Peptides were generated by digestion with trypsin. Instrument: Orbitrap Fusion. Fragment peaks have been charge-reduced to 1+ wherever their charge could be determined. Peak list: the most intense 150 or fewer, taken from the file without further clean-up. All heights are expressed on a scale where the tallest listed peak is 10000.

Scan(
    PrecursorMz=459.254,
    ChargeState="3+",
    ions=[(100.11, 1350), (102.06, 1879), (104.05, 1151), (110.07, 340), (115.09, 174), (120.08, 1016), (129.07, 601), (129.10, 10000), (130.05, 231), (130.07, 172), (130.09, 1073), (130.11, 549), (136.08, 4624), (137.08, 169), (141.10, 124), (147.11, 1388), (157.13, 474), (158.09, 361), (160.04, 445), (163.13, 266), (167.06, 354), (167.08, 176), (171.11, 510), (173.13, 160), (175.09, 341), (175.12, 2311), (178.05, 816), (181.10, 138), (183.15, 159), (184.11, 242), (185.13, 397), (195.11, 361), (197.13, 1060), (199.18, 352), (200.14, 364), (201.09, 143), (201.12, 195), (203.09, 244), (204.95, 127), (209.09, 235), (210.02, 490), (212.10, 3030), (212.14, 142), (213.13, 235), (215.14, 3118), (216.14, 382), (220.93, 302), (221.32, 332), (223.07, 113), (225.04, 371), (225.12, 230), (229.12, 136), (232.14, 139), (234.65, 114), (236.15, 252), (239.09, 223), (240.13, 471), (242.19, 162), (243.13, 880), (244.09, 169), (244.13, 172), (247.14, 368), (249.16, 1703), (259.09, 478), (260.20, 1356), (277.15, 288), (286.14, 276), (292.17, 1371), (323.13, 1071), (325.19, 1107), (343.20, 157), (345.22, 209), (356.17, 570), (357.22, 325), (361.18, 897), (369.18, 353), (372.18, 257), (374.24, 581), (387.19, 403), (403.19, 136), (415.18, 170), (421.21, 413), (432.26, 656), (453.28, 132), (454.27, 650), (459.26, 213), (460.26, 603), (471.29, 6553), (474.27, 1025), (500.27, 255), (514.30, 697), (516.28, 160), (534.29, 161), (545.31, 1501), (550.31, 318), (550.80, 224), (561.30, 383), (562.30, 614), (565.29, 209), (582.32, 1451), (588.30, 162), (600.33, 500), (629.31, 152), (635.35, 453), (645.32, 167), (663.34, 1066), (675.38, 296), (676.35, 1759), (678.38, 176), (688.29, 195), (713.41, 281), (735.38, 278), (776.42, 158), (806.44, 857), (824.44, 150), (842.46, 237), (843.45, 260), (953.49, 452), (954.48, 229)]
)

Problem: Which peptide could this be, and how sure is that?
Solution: LYKEEIEPNLK
ID confidence: 99%
Alternatives: none

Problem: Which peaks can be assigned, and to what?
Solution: 147.11 is y1, 260.20 is y2, 374.24 is y3, 471.29 is y4, 236.15 is y4++, 600.33 is y5, 713.41 is y6, 357.22 is y6++, 842.46 is y7, 550.31 is y9++, 277.15 is b2, 534.29 is b4, 663.34 is b5, 776.42 is b6, 129.10 is y1-H2O, 130.09 is y1-NH3, 242.19 is y2-H2O, 453.28 is y4-H2O, 454.27 is y4-NH3, 582.32 is y5-H2O, 824.44 is y7-H2O, 953.49 is y8-H2O, 954.48 is y8-NH3, 516.28 is b4-H2O, 645.32 is b5-H2O, 249.16 is a2, 459.26 is precursor+++, 325.19 is int PNL, 369.18 is int KEE-H2O, 372.18 is int EEI, 387.19 is int KEE, 403.19 is int YKE-H2O, 421.21 is int YKE, 500.27 is int KEEI, 102.06 is immonium E, 136.08 is immonium Y, 137.08 is immonium Y 13C

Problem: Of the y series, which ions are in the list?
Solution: y1, y2, y3, y4, y5, y6, y7 and y9.

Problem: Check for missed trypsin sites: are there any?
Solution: The missed-cleavage count is 1, with no cut after K3.

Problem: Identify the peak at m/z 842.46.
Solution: m/z 842.46 = y7; the last 7 residues (EIEPNLK), charge 1+.